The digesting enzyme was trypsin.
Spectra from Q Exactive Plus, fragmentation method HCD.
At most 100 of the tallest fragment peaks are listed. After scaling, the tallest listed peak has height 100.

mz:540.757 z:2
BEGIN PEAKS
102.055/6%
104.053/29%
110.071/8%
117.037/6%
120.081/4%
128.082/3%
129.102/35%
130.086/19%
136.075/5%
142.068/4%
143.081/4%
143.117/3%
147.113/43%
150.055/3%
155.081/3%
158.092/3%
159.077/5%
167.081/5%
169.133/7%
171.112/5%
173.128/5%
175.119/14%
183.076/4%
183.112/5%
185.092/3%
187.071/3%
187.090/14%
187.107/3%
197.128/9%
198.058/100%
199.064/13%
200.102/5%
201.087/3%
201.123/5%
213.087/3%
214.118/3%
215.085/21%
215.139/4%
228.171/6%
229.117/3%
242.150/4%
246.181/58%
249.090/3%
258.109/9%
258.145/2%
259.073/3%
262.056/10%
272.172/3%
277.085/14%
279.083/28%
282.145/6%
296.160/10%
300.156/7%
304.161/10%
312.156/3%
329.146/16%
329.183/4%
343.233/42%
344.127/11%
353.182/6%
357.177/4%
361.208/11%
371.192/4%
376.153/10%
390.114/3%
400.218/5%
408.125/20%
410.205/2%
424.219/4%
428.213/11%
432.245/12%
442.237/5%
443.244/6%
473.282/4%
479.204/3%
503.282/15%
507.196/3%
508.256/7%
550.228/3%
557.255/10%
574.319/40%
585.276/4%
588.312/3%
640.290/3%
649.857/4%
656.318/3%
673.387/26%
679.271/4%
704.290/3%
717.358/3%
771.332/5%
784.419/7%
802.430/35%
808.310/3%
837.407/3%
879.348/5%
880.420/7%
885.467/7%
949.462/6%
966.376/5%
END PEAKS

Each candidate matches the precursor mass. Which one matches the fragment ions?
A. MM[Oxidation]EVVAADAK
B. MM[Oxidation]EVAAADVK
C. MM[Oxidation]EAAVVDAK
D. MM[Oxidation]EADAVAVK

MM[Oxidation]EVAAADVK (B).

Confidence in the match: 95%
Interpreted peaks:
| m/z | ion |
|---|---|
| 147.11 | y1 |
| 246.18 | y2 |
| 361.21 | y3 |
| 432.25 | y4 |
| 503.28 | y5 |
| 574.32 | y6 |
| 673.39 | y7 |
| 802.43 | y8 |
| 949.46 | y9 |
| 279.08 | b2 |
| 408.13 | b3 |
| 507.20 | b4 |
| 129.10 | y1-H2O |
| 130.09 | y1-NH3 |
| 228.17 | y2-H2O |
| 784.42 | y8-H2O |
| 885.47 | y9-CH4SO |
| 215.09 | b2-CH4SO |
| 344.13 | b3-CH4SO |
| 390.11 | b3-H2O |
| 771.33 | b8-CH4SO |
| 214.12 | int AAA |
| 242.15 | int VAA |
| 258.11 | int AAD |
| 282.15 | int EVA-H2O |
| 300.16 | int EVA |
| 329.15 | int AAAD |
| 357.18 | int AADV |
| 371.19 | int EVAA |
| 376.15 | int M[Oxidation]EV |
| 102.06 | imm(E) |
| 104.05 | imm(M) |
Apparently also in the isolation window: LSAEEMDER, 2+, precursor 540.24. Ions: y1 175.12, b2 201.12, y2 304.16, y4 550.23, y5 679.27, y6 808.31, y7 879.35, y8 966.38